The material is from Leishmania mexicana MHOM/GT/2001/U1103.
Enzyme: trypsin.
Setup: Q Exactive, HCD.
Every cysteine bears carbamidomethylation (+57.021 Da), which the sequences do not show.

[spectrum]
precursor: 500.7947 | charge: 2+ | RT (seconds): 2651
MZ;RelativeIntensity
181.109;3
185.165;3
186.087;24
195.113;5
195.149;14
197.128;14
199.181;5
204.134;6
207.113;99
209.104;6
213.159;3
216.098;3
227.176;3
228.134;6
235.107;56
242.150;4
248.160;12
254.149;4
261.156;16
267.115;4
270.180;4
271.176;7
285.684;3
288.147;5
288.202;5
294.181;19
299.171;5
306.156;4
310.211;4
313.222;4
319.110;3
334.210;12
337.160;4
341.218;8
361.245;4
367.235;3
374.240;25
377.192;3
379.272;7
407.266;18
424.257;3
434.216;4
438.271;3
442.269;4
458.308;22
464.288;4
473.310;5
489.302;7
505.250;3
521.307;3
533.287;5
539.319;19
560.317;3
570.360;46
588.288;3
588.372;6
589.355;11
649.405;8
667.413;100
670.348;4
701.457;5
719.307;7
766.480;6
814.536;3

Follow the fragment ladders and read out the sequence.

The precursor, m/z 500.7947 with charge state 2+, has neutral mass 999.575 Da.

y ions read from the C-terminal end; the starting point is water plus a proton (19.018):
y2 204.134: +185.116 = a gap (could be G + K, in either order)
y3 261.156: +57.022 = G
y4 374.240: +113.084 = L/I
y5 473.310: +99.070 = V
y6 570.360: +97.050 = P
y7 667.413: +97.053 = P
y8 766.480: +99.067 = V
From: last y ion; to: whole peptide (MH+); difference: 234.10 = a gap (could be A + Y, or F + S, or H + P, in either order)

Putting the steps together: [234.10]VPPVLG[185.116]. This is not a full sequence. L is written for L/I.

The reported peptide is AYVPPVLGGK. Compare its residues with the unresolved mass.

Gap 234.10 -> AY (234.100)
Gap 185.116 -> GK (185.116)
Peptide mass: 999.575 Da (calculated).

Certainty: 99%
Peak assignments:
204.13 y2
261.16 y3
374.24 y4
473.31 y5
570.36 y6
285.68 y6^2+
667.41 y7
334.21 y7^2+
766.48 y8
235.11 b2
207.11 a2
185.17 int(VL-CO)
195.11 int(PP)
197.13 int(VP)
213.16 int(VL)
228.13 int(LGG)
270.18 int(VLG)
294.18 int(VPP)
310.21 int(PVL)
367.24 int(PVLG)
407.27 int(PPVL)
424.26 int(PVLGG)
464.29 int(PPVLG)
521.31 int(PPVLGG)